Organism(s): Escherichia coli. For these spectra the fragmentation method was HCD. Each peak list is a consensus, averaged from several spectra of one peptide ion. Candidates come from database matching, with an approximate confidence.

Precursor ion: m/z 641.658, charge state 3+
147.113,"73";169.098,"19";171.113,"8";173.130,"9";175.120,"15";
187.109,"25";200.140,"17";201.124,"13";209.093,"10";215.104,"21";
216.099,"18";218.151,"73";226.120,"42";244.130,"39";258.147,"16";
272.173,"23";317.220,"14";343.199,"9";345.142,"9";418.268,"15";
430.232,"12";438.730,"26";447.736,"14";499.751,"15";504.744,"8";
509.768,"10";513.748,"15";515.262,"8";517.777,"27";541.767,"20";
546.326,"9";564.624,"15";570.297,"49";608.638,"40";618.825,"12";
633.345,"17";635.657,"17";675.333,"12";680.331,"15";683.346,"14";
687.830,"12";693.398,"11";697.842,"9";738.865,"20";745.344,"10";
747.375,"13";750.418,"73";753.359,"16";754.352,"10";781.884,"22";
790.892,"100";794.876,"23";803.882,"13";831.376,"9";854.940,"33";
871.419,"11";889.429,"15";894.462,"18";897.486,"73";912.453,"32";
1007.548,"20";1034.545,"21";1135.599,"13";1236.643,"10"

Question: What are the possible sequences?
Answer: VDKSQETTHFGFQTVAK [almost certain, 99%]

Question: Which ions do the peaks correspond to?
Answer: [(147.113, "y(1)"), (171.113, "internal VA"), (187.109, "a(2)"), (200.140, "y(2)-H2O"), (201.124, "y(2)-NH3"), (215.104, "b(2)"), (216.099, "internal SQ"), (218.151, "y(2)"), (244.130, "internal DK"), (317.220, "y(3)"), (343.199, "b(3)"), (345.142, "internal SQE"), (418.268, "y(4)"), (430.232, "b(4)"), (504.744, "b(9)-H2O 2+"), (513.748, "b(9) 2+"), (517.777, "y(9) 2+"), (546.326, "y(5)"), (570.297, "y(15) 3+"), (608.638, "y(16) 3+"), (618.825, "y(11) 2+"), (635.657, "precursor-H2O 3+"), (683.346, "y(12) 2+"), (693.398, "y(6)"), (738.865, "y(13)-NH3 2+"), (747.375, "y(13) 2+"), (750.418, "y(7)"), (753.359, "b(13) 2+"), (781.884, "y(14)-H2O 2+"), (790.892, "y(14) 2+"), (794.876, "b(14)-H2O 2+"), (803.882, "b(14) 2+"), (854.940, "y(15) 2+"), (871.419, "b(8)-H2O"), (889.429, "b(8)"), (897.486, "y(8)"), (912.453, "y(16) 2+"), (1034.545, "y(9)"), (1135.599, "y(10)"), (1236.643, "y(11)")]